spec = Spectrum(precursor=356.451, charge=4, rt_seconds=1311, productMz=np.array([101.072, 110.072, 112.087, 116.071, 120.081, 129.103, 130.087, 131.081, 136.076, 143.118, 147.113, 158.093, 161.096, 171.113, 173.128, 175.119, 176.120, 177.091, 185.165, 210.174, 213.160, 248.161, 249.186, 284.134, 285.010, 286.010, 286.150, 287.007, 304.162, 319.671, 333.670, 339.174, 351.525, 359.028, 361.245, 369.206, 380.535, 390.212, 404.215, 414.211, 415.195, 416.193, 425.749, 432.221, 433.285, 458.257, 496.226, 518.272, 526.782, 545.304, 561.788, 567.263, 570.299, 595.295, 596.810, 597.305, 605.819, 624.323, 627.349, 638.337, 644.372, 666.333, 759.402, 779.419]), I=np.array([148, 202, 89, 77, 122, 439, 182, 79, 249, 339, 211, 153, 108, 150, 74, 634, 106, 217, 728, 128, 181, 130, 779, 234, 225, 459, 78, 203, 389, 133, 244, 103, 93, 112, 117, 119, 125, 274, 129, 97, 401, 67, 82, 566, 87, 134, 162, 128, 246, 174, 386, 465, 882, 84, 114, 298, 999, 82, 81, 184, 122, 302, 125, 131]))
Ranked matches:
1. LVASHRDVLQER	99%
Formula: C60H103N21O19 | Intensity explained: 59% | Bonds covered: 10 of 11 | Protein's organism: Clostridioides difficile | Neutral mass: 1421.775 Da
Interpreted peaks: 101.072: Q immonium | 110.072: H immonium | 112.087: R-NH3 immonium | 143.118: int. VA-CO | 158.093: y1-NH3 | 171.113: int. VA | 175.119: y1 | 185.165: a2 | 213.160: b2 | 286.150: y2-H2O | 304.162: y2 | 351.525: y8³⁺ | 380.535: y9³⁺ | 390.212: b7²⁺ | 404.215: y10³⁺ | 414.211: y3-H2O | 415.195: y3-NH3 | 432.221: y3 | 458.257: y7²⁺ | 496.226: int. SHRD | 518.272: y8-NH3²⁺ | 526.782: y8²⁺ | 545.304: y4 | 561.788: y9-NH3²⁺ | 570.299: y9²⁺ | 596.810: y10-H2O²⁺ | 597.305: y10-NH3²⁺ | 605.819: y10²⁺ | 627.349: y5-NH3 | 644.372: y5 | 759.402: y6 | 779.419: b7

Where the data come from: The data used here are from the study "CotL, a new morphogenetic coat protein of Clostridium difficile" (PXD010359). Taxon: Clostridioides difficile 630. Conditions of this sample: strain: 630; material: spores; extract: total spore proteins, urea 8 M. Enzymatic digestion was performed using trypsin. Acquisition: HCD on Q Exactive HF.